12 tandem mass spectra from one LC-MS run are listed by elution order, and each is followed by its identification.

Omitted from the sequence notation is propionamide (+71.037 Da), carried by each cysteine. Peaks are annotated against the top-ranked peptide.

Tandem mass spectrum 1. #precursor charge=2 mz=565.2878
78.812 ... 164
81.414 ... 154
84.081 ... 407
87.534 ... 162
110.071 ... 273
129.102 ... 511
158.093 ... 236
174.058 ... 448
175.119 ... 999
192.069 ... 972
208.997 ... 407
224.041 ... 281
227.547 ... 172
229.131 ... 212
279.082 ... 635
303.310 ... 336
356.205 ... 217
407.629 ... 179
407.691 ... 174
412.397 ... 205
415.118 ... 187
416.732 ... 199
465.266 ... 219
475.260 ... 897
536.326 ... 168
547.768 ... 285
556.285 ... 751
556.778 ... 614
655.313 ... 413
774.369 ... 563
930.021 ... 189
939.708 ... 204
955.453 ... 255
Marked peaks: 175.119 (y1 +R) | 475.260 (y5) | 774.369 (y8 +PSD) | 356.205 (b3 +QAR) | 655.313 (b6 +PSD) | 955.453 (b10) | 158.093 (y1-NH3) | 229.131 (y2-NH3) | 556.285 (precursor-H2O^2) | 556.778 (precursor-NH3^2)
Match: QARPSDASAAR (fairly high)
Molecular formula: C44H76N18O17
Cleavages seen: 3 of 10
Stretches of unproven order: Q1-R3, P4-D6, A7-A10

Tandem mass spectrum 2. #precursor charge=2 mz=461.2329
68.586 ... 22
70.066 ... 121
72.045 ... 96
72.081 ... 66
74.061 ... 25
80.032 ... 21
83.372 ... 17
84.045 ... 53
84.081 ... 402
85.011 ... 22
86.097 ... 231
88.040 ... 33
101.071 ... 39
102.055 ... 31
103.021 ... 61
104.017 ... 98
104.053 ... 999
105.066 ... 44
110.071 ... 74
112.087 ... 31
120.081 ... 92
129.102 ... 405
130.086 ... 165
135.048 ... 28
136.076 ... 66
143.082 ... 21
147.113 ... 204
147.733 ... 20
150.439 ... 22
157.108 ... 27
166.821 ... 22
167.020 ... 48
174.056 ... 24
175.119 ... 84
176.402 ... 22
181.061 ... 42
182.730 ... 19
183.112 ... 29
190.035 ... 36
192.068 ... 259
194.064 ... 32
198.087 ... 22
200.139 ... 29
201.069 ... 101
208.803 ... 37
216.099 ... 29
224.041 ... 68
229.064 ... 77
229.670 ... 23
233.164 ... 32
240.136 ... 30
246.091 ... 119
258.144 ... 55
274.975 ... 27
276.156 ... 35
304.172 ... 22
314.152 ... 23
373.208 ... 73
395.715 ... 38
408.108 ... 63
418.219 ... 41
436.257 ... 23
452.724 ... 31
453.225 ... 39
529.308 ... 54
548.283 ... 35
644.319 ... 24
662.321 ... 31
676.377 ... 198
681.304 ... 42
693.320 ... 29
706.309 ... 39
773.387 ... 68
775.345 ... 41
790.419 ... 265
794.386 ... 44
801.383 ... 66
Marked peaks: 147.113 (y1 +K) | 276.156 (y2 +E) | 373.208 (y3 +P) | 529.308 (y4 +R) | 676.377 (y5 +F) | 790.419 (y6 +N) | 395.715 (y6^2) | 246.091 (b2 +MN) | 129.102 (y1-H2O) | 130.086 (y1-NH3) | 258.144 (y2-H2O) | 773.387 (y6-NH3) | 229.064 (b2-NH3) | 452.724 (precursor-NH3^2) | 418.219 (internal-NFR) | 70.066 (imm P) | 84.045 (imm E-H2O) | 84.081 (imm K-NH3) | 102.055 (imm E) | 104.053 (imm M) | 112.087 (imm R-NH3) | 120.081 (imm F)
Match: MNFRPEK (high)
Molecular formula: C40H64N12O11S
Cleavages seen: 6 of 6
Stretches of unproven order: none

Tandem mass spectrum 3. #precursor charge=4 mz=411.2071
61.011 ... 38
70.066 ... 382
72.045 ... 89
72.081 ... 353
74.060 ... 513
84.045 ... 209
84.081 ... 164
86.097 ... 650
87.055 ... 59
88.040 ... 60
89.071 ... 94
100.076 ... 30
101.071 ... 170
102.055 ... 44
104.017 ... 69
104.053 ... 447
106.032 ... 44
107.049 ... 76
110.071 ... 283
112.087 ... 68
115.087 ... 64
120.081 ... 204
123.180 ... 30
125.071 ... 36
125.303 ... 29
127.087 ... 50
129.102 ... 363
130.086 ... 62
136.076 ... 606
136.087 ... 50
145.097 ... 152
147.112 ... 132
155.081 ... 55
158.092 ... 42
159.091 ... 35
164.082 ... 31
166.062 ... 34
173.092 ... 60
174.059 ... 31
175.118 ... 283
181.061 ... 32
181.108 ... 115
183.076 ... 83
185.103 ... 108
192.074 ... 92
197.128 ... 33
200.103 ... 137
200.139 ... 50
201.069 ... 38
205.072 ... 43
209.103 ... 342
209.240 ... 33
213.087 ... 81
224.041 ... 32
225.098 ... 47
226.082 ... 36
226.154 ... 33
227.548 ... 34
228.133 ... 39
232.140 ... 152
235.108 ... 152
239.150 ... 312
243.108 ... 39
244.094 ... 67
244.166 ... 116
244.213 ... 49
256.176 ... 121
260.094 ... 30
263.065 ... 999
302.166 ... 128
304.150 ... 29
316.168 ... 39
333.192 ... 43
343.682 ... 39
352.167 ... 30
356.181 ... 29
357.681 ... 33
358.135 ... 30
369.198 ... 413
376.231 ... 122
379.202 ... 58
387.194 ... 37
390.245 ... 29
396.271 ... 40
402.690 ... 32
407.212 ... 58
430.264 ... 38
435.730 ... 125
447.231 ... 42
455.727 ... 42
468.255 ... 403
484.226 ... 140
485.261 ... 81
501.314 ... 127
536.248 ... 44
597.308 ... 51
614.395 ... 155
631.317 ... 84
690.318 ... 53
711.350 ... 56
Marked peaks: 175.118 (y1 +R) | 232.140 (y2 +G) | 369.198 (y3 +H) | 185.103 (y3^2) | 484.226 (y4 +D) | 597.308 (y5 +L) | 711.350 (y6 +N) | 356.181 (y6^2) | 455.727 (y8^2 +AQ) | 304.150 (y8^3) | 256.176 (b2 +VR) | 468.255 (b4 +PD) | 631.317 (b5 +Y) | 158.092 (y1-NH3) | 352.167 (y3-NH3) | 239.150 (b2-NH3) | 120.081 (b2-NH3^2) | 357.681 (b6-H2O^2) | 70.066 (imm P) | 72.081 (imm V) | 74.060 (imm T) | 84.045 (imm Q-NH3) | 86.097 (imm L/I) | 87.055 (imm N) | 88.040 (imm D) | 101.071 (imm Q) | 110.071 (imm H) | 112.087 (imm R-NH3) | 136.076 (imm Y)
Match: VRPDYTAQNLDHGR (high)
Molecular formula: C69H108N24O23
Cleavages seen: 10 of 13
Stretches of unproven order: V1-R2, P3-D4, A7-Q8

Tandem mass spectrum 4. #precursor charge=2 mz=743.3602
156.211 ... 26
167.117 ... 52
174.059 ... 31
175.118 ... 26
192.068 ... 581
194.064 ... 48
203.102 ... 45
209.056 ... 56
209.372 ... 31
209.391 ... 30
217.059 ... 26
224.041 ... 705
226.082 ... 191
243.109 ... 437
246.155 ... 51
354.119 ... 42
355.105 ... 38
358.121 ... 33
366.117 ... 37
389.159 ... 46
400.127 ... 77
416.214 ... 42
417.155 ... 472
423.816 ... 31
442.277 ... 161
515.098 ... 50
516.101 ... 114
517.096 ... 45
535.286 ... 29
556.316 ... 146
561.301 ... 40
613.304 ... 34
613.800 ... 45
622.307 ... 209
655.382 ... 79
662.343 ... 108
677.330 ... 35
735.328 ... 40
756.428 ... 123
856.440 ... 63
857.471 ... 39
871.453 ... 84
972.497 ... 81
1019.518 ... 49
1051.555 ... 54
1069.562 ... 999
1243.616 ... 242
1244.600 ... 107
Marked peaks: 175.118 (y1 +R) | 246.155 (y2 +A) | 442.277 (y4 +PV) | 556.316 (y5 +N) | 655.382 (y6 +V) | 756.428 (y7 +T) | 871.453 (y8 +D) | 972.497 (y9 +T) | 1069.562 (y10 +P) | 535.286 (y10^2) | 1243.616 (y11 +C) | 622.307 (y11^2) | 243.109 (b2 +NQ) | 417.155 (b3 +C) | 1051.555 (y10-H2O) | 613.304 (y11-H2O^2) | 613.800 (y11-NH3^2) | 677.330 (y12-H2O^2) | 226.082 (b2-NH3) | 400.127 (b3-NH3) | 389.159 (a3)
Match: NQCPTDTVNPVAR (high)
Molecular formula: C60H100N20O22S
Cleavages seen: 10 of 12
Stretches of unproven order: N1-Q2, P10-V11

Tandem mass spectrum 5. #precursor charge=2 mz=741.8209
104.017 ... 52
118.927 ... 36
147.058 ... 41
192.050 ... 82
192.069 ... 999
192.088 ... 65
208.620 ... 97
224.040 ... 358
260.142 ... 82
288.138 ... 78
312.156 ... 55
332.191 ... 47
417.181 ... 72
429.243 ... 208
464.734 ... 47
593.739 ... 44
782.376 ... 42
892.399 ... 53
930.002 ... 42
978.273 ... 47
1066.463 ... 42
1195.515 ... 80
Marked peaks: 332.191 (y3 +NAK) | 429.243 (y4 +P) | 892.399 (y8) | 1066.463 (y9 +C) | 1195.515 (y10 +E) | 288.138 (b2 +LC) | 417.181 (b3 +E) | 260.142 (a2)
Match: LCECSFNDPNAK (fairly high)
Molecular formula: C61H95N17O22S2
Cleavages seen: 5 of 11
Stretches of unproven order: L1-C2, S5-D8, N10-K12

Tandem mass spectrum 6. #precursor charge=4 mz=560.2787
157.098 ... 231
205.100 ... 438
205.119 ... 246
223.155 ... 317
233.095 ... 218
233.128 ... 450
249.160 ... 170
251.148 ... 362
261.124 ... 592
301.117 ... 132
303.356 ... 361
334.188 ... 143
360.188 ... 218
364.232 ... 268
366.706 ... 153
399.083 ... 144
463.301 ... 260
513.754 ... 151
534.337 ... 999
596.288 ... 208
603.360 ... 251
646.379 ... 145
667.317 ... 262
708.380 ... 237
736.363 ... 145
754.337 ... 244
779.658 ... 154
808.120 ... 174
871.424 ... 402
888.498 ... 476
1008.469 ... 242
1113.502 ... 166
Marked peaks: 205.119 (y2 +SV) | 871.424 (y8) | 251.148 (b2 +HI) | 364.232 (b3 +I) | 463.301 (b4 +V) | 534.337 (b5 +A) | 708.380 (b6 +C) | 223.155 (a2) | 334.188 (internal-PVH) | 360.188 (internal-PYV) | 667.317 (internal-PVHFDA)
Match: HIIVACEGNPYVPVHFDASV (fairly high)
Molecular formula: C102H152N26O29S
Cleavages seen: 7 of 19
Stretches of unproven order: H1-I2, E7-V12, P13-A18, S19-V20

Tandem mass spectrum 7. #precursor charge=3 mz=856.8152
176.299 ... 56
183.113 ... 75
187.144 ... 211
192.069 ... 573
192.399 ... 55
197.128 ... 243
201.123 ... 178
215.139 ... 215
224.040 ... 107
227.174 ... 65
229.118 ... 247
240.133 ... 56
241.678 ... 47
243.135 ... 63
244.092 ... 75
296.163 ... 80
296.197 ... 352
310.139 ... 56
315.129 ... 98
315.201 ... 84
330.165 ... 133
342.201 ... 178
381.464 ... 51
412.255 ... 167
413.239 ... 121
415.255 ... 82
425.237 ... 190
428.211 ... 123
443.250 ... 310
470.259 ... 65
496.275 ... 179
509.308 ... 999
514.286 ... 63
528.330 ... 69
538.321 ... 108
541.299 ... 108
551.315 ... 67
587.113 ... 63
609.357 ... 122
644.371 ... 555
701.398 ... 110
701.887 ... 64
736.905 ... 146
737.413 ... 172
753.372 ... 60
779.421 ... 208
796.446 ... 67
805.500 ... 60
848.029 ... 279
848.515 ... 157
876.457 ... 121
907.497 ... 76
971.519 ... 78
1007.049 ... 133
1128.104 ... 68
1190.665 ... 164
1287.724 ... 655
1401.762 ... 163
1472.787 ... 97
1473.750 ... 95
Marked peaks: 315.201 (y3 +PAK) | 412.255 (y4 +P) | 509.308 (y5 +P) | 737.413 (y7 +VE) | 1190.665 (y11) | 1287.724 (y12 +P) | 644.371 (y12^2) | 1401.762 (y13 +N) | 701.398 (y13^2) | 1472.787 (y14 +A) | 736.905 (y14^2) | 907.497 (y17^2 +DLL) | 971.519 (y18^2 +Q) | 1007.049 (y19^2 +A) | 1128.104 (y21^2 +EL) | 215.139 (b2 +LT) | 443.250 (b4 +VE) | 201.123 (y2-NH3) | 197.128 (b2-H2O) | 296.197 (b3-H2O) | 425.237 (b4-H2O) | 538.321 (b5-H2O) | 609.357 (b6-H2O) | 187.144 (a2) | 415.255 (a4) | 227.174 (internal-LL) | 229.118 (internal-VE) | 243.135 (internal-EL) | 244.092 (internal-QD) | 310.139 (internal-PPD) | 315.129 (internal-AQD) | 330.165 (internal-TVE) | 342.201 (internal-VEL) | 413.239 (internal-VELA) | 428.211 (internal-LAQD) | 470.259 (internal-QDLL) | 551.315 (internal-PPDLK)
Match: LTVELAQDLLANPPDLKVEPPPAK (high)
Molecular formula: C117H194N28O36
Cleavages seen: 14 of 23
Stretches of unproven order: L1-T2, D8-L10, P14-K17, V18-E19, P22-K24

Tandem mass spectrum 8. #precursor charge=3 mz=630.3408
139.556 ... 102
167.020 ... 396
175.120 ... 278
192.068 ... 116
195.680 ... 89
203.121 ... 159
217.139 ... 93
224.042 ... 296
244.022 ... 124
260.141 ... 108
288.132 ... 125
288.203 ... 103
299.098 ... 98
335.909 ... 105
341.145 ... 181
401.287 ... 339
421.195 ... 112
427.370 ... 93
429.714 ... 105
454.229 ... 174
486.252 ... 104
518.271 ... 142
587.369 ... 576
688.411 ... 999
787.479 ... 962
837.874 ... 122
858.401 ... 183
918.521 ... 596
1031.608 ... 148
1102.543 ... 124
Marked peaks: 175.120 (y1 +R) | 288.203 (y2 +L) | 401.287 (y3 +I) | 587.369 (y4 +W) | 688.411 (y5 +T) | 787.479 (y6 +V) | 918.521 (y7 +M) | 1031.608 (y8 +L) | 518.271 (b4) | 858.401 (b7 +PNE) | 429.714 (b7^2) | 486.252 (b8^2 +L) | 1102.543 (b9 +M) | 421.195 (b7-NH3^2) | 260.141 (internal-TW-CO) | 288.132 (internal-TW) | 341.145 (internal-PNE) | 454.229 (internal-PNEL)
Match: FKQNPNELMVTWILR (high)
Molecular formula: C87H137N23O22S
Cleavages seen: 9 of 14
Stretches of unproven order: F1-N4, P5-E7

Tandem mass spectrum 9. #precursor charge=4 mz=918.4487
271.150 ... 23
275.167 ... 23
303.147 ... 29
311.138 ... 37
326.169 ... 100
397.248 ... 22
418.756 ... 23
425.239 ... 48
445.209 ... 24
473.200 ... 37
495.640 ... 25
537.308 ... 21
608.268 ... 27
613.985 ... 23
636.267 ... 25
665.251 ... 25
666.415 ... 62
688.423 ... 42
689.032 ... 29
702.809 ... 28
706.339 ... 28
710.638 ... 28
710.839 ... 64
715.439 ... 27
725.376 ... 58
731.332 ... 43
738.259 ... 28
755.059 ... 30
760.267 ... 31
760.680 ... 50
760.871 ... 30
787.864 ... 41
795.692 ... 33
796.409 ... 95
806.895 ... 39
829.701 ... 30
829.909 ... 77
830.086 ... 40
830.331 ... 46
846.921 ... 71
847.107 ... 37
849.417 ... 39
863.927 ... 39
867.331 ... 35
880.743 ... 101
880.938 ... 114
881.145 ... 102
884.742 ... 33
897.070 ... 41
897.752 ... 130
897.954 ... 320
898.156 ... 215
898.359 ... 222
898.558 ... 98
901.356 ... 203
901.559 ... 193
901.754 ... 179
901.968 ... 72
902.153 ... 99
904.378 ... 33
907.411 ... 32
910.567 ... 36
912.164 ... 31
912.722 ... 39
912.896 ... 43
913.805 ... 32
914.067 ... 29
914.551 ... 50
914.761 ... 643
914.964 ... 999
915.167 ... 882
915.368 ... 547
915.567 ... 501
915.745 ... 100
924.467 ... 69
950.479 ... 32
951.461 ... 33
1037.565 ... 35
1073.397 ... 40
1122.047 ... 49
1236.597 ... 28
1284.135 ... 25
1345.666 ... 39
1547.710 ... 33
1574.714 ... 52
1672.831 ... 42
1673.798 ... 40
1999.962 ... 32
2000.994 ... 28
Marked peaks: 275.167 (y2 +QK) | 537.308 (y4 +YV) | 725.376 (y6 +ST) | 796.409 (y7 +A) | 924.467 (y8 +Q) | 1037.565 (y9 +I) | 1672.831 (y14) | 1999.962 (y17 +DLV) | 271.150 (b2 +NR) | 702.809 (b12^2) | 731.332 (b13^2 +G) | 1574.714 (b14 +L) | 787.864 (b14^2) | 1345.666 (y11-H2O)
Match: NRPGYGTGYFQYGLPDLVPDPYYIQASTYVQK (fairly high)
Molecular formula: C172H244N40O50
Cleavages seen: 12 of 31
Stretches of unproven order: N1-R2, P3-Y12, D16-V18, P19-Y23, S27-T28, Y29-V30, Q31-K32

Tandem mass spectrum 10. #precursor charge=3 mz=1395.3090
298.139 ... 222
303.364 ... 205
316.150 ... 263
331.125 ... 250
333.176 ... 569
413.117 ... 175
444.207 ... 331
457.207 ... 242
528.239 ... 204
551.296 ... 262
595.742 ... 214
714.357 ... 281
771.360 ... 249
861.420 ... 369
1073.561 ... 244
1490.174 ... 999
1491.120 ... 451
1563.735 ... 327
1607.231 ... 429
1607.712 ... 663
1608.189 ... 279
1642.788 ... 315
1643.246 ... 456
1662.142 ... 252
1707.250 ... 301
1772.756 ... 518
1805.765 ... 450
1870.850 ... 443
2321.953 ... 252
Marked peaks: 551.296 (y4) | 714.357 (y5 +Y) | 861.420 (y6 +F) | 1073.561 (y8 +VL) | 1805.765 (y14) | 1490.174 (y24^2) | 1563.735 (y25^2 +F) | 1607.231 (y26^2 +S) | 1642.788 (y27^2 +A) | 1707.250 (y28^2 +E) | 1870.850 (y31^2 +PVM) | 316.150 (b3 +LSD) | 444.207 (b4 +Q) | 771.360 (b7 +PVM) | 298.139 (b3-H2O) | 331.125 (internal-SDQ) | 457.207 (internal-PVME)
Match: LSDQPVMEASFPNVSSFEWVKDEEDEDVLFYTFQR (fairly high)
Molecular formula: C189H271N43O63S
Cleavages seen: 12 of 34
Stretches of unproven order: L1-D3, P5-M7, P12-K21, D22-D27, V28-L29, T32-R35

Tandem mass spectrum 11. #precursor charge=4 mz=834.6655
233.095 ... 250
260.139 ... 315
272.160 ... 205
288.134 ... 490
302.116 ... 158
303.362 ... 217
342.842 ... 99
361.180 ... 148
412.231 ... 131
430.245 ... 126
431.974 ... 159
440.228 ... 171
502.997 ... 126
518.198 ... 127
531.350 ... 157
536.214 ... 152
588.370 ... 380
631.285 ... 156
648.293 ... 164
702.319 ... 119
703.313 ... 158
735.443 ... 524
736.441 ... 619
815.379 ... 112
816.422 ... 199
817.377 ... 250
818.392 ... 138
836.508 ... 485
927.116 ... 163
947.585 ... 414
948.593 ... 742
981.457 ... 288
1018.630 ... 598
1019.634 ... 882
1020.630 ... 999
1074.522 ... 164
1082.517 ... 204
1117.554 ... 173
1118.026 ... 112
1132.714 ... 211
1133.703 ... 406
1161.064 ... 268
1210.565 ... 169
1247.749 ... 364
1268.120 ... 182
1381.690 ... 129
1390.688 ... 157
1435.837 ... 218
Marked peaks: 361.180 (y3 +GER) | 818.392 (y7) | 981.457 (y8 +Y) | 1082.517 (y9 +T) | 1210.565 (y10 +Q) | 1117.554 (y20^2) | 1161.064 (y21^2 +S) | 1268.120 (y23^2 +TL) | 927.116 (y25^3 +DE) | 272.160 (b3 +VAT) | 440.228 (b4-H2O)
Match: VATWVDETLSSVASKLEHTAQTYSELQGER (fairly high)
Molecular formula: C144H227N39O52
Cleavages seen: 10 of 29
Stretches of unproven order: V1-T3, W4-V5, D6-E7, T8-L9, S11-A20, S24-Q27, G28-R30

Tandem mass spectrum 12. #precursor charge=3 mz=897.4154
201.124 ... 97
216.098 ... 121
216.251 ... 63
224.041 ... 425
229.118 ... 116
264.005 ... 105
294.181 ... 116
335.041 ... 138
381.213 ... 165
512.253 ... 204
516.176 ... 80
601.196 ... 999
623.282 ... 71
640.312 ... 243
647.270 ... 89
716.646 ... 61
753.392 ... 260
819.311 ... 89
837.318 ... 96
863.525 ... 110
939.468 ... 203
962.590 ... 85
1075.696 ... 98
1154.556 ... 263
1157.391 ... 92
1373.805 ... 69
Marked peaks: 294.181 (y2 +FK) | 381.213 (y3 +S) | 512.253 (y4 +M) | 640.312 (y5 +Q) | 753.392 (y6 +I) | 939.468 (y7 +W) | 1154.556 (y9 +SQ) | 229.118 (b2 +ID) | 837.318 (b8) | 623.282 (y5-NH3) | 819.311 (b8-H2O) | 201.124 (a2) | 216.098 (internal-SQ)
Match: IDSDSDGFLTENELSQWIQMSFK (fairly high)
Molecular formula: C118H176N28O42S
Cleavages seen: 9 of 22
Stretches of unproven order: I1-D2, S3-F8, L9-L14, S15-Q16, F22-K23

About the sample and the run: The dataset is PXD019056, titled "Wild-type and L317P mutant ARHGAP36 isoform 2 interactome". Source organism: Mus musculus. The sample: strain: NIH-3T3; material: fibroblast cells; treatment: retroviral transduction of ARHGAP36-LAP; time: 24 hours after transduction; medium: DMEM with 10% calf serum; extract: LAP tandem affinity purification (anti-GFP and S-protein beads), on-bead digest. Digestion: trypsin.